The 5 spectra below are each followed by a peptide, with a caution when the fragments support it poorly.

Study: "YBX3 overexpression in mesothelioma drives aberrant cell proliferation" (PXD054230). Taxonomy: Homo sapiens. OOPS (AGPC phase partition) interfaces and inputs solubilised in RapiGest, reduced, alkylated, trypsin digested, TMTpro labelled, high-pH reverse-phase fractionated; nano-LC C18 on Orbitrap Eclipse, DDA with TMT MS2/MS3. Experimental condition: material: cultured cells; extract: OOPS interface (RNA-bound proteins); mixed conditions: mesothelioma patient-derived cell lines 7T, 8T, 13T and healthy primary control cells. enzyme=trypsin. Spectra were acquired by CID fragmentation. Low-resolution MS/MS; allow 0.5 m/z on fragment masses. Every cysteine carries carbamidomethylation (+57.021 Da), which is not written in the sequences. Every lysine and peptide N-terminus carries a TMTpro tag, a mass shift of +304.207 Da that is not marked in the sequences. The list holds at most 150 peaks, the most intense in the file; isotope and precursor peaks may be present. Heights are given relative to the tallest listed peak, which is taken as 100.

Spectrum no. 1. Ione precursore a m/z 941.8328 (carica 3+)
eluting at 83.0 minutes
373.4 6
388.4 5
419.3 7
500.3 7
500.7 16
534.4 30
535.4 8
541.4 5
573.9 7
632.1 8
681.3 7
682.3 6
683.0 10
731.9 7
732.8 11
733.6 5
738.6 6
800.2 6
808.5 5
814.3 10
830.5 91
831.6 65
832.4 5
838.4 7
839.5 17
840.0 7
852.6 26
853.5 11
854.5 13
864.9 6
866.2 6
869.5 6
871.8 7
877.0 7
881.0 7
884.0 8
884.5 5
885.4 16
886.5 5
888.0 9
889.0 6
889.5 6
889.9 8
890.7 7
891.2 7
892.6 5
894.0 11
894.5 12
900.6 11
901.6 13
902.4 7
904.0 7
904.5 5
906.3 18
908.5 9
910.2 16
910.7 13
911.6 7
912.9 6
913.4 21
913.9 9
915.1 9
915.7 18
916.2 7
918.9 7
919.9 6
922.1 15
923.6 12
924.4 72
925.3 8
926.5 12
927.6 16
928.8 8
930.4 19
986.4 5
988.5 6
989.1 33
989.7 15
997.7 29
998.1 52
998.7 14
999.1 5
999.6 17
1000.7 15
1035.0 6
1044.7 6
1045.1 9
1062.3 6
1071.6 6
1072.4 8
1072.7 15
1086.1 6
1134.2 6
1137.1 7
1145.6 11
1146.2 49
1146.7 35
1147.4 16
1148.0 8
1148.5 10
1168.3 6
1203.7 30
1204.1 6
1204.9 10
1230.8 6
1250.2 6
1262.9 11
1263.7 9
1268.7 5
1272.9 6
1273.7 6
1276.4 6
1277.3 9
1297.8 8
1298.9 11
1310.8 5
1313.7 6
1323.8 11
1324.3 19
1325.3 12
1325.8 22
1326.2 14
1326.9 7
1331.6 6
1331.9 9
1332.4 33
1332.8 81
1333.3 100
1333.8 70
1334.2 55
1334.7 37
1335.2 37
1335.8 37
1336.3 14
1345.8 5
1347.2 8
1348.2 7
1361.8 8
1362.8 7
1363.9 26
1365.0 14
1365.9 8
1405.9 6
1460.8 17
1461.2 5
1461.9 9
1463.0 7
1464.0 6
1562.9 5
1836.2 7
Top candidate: NDFGNFFGSAVTKPSSSVTPR, probability 0.99
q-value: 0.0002
Fragment assignments: y3 +TPR 373.4, y8 830.5, y9 +K 1262.9, y10 +T 1363.9, y14++ 839.5, y15++ +F 913.4, y18++ +GNF 1072.4, y19++ +F 1145.6, b1 +N 419.3, b2 +D 534.4, b4 +FG 738.6, b5 +N 852.6, b6 +F 999.6, b7 +F 1146.7, b8 +G 1203.7, b10 +SA 1361.8, b11 +V 1460.8, b13++ +TK 997.7, b9-NH3 1273.7, b2 iso1 535.4, b5 iso1 853.5, y9 iso1 1263.7, b10 iso1 1362.8, y10 iso1 1365.0

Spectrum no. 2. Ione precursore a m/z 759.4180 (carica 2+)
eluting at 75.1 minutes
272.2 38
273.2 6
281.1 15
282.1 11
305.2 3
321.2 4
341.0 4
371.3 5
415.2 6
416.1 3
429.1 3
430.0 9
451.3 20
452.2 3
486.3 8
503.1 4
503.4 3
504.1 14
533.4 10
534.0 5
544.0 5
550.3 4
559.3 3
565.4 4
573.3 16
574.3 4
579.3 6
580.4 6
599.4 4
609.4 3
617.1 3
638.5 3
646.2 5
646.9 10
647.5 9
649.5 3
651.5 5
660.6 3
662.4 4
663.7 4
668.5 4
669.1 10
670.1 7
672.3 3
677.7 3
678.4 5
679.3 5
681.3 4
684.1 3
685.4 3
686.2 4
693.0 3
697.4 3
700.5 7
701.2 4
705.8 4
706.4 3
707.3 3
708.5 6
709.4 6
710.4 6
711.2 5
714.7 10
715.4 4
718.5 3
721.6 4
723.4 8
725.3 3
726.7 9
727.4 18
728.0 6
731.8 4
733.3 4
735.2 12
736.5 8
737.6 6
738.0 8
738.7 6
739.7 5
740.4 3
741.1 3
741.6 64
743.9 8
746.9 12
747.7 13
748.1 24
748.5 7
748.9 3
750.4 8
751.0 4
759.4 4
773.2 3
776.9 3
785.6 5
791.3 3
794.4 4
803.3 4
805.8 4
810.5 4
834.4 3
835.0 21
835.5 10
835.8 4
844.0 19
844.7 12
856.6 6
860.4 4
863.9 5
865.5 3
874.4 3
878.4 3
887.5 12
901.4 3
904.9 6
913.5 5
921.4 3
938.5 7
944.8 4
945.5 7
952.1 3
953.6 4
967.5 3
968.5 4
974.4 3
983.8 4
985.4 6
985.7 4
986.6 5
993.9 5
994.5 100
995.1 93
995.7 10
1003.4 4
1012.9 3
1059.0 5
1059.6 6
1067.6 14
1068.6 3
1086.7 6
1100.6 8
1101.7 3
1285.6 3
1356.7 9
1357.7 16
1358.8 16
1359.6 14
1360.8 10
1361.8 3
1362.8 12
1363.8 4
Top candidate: LDEEFEK, probability 0.90
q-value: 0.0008
Fragment assignments: y1 +K 451.3, y2 +E 580.4, y3 +F 727.4, y4 +E 856.6, y6 +DE 1100.6, b2 +LD 533.4, b3 +E 662.4, b5 +EF 938.5, b6 +E 1067.6, y5-H2O 967.5, p-H2O++ 750.4, y1 iso1 452.2, b6 iso1 1068.6, y6 iso1 1101.7

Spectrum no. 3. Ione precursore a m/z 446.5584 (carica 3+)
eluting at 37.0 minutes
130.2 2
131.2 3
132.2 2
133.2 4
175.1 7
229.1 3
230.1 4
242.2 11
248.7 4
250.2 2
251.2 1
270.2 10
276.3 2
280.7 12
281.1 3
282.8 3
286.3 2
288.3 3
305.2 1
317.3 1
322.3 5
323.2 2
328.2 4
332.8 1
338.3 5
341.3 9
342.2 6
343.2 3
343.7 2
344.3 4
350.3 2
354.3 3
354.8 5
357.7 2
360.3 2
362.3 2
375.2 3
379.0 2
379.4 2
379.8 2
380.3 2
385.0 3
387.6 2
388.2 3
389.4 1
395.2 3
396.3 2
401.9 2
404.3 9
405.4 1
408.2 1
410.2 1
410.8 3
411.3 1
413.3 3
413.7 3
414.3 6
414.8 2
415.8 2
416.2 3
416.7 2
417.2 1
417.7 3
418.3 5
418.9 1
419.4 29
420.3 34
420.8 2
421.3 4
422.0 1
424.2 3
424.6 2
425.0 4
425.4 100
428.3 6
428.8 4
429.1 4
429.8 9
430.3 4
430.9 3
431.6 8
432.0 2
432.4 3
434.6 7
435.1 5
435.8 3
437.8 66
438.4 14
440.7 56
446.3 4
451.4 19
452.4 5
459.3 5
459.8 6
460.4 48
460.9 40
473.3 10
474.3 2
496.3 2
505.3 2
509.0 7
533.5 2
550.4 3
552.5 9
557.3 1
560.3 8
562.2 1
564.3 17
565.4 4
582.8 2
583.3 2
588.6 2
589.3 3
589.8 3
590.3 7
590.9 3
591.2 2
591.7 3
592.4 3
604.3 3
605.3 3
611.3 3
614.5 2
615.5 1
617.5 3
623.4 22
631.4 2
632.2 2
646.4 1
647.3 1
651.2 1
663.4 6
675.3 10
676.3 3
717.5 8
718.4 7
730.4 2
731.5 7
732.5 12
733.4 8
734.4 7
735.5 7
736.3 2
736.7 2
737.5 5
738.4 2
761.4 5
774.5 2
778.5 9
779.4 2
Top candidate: VCVDTHM(+15.99)R, probability 0.90
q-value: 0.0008
Fragment assignments: y1 +R 175.1, y2 +M(+15.99) 322.3, y3 +H 459.3, y4 +T 560.3, y4++ 280.7, y5 +D 675.3, b1 +V 404.3, b2 +C 564.3, b3 +V 663.4, b4 +D 778.5, b1 iso1 405.4, b2 iso1 565.4, y5 iso1 676.3, b4 iso1 779.4

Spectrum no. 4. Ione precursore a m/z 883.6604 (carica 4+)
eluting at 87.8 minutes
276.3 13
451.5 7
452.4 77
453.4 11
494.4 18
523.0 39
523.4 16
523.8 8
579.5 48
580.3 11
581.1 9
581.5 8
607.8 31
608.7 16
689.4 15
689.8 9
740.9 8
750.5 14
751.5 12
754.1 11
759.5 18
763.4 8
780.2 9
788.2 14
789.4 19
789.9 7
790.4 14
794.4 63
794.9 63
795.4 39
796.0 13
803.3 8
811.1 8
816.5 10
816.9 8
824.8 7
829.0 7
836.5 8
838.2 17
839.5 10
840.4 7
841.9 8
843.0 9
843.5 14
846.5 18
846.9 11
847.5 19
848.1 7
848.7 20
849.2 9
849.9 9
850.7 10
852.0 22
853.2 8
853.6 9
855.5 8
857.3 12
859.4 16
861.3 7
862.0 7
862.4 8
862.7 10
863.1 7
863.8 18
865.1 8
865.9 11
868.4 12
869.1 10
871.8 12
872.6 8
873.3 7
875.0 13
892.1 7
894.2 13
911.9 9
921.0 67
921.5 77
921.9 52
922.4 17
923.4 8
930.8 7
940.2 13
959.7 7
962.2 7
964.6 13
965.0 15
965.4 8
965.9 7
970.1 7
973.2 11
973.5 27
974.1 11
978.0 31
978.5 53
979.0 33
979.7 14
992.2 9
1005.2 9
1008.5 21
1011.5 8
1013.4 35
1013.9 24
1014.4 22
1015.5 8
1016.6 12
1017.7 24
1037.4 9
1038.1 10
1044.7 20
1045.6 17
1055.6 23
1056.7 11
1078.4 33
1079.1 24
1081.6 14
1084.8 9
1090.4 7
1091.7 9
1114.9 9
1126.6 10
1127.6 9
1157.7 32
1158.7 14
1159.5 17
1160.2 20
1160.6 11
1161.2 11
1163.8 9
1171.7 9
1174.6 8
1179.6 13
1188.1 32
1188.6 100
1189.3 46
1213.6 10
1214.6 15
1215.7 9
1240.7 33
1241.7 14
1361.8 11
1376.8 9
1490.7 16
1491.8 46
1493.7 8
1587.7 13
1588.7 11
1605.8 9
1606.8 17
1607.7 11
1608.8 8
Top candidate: FPPLGGGGGIGYEANPGVPPATMSGSMM(+15.99)GSDM(+15.99)R, probability 0.25; or FPPLGGGGGIGYEANPGVPPATM(+15.99)SGSMMGSDM(+15.99)R, probability 0.25; or FPPLGGGGGIGYEANPGVPPATMSGSM(+15.99)MGSDM(+15.99)R, probability 0.25; or FPPLGGGGGIGYEANPGVPPATM(+15.99)SGSMM(+15.99)GSDMR, probability 0.10
The fragments leave the site open.
Fragment assignments (top candidate): y7 859.4, y10 +SGS 1090.4, y14 1490.7, y15 +P 1587.7, y15++ 794.4, y18++ +PGV 921.0, y19++ +N 978.0, y20++ +A 1013.4, y21++ +E 1078.4, y22++ +Y 1159.5, y23++ +G 1188.1, b1 +F 452.4, b4 +PPL 759.5, b5 +G 816.5, b9 1044.7, b9++ 523.0, b10 +I 1157.7, b10++ 579.5, b11 +G 1214.6, b18++ 973.2, b31++ 1605.8, b6-H2O 855.5, b1 iso1 453.4, b9 iso1 1045.6, b10 iso1 1158.7, b11 iso1 1215.7, y15 iso1 1588.7

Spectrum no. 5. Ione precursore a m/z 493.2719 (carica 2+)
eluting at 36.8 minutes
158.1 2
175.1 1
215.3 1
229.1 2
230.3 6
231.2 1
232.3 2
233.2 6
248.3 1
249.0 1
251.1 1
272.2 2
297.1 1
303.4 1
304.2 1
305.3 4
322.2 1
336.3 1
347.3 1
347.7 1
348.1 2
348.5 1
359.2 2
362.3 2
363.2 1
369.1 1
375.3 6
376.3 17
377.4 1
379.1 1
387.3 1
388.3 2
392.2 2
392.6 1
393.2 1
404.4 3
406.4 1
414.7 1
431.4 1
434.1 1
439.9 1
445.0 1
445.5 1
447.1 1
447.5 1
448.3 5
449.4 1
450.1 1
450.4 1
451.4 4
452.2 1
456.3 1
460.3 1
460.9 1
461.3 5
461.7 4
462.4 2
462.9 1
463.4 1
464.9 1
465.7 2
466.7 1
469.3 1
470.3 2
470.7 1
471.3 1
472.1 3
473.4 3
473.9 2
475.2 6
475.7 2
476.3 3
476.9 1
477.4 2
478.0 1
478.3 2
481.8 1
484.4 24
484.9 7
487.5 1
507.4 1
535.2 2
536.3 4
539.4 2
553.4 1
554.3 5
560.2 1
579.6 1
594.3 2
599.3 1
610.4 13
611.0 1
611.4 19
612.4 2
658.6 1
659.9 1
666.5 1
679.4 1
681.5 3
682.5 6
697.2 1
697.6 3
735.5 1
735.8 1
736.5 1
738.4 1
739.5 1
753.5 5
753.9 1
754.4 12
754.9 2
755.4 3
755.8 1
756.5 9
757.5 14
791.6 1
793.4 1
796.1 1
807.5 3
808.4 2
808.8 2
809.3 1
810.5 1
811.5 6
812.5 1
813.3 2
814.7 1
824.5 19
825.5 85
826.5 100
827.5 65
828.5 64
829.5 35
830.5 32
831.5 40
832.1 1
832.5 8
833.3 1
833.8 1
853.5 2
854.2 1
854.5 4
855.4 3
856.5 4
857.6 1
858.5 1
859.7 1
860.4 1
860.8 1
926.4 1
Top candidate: SFASGGR, probability 0.90
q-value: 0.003
Fragment assignments: y4 376.3, b3 +SFA 610.4, b4 +S 697.6, b5 +G 754.4, b6 +G 811.5, p-H2O++ 484.4, y4 iso1 377.4, b6 iso1 812.5